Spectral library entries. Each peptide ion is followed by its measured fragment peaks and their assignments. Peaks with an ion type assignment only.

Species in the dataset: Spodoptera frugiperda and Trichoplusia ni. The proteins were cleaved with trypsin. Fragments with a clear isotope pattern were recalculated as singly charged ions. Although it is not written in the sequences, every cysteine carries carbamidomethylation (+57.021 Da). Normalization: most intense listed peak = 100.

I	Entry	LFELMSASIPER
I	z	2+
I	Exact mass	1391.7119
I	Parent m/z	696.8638
peak_mz                RelativeIntensity (%)  label
120.081                36                     imm F
175.119                10                     y1
201.124                5                      SI internal
233.163                45                     a2
261.161                45                     b2
277.119                10                     FE internal
384.191                7                      y3-NH3
390.201                42                     b3
401.210                32                     y3
503.286                6                      b4
601.332                20                     y5
672.374                21                     y6
759.403                95                     y7
890.441                100                    y8
1003.528               63                     y9
1114.566               7                      y10-H2O
1132.565               83                     y10
Match confidence: 0.99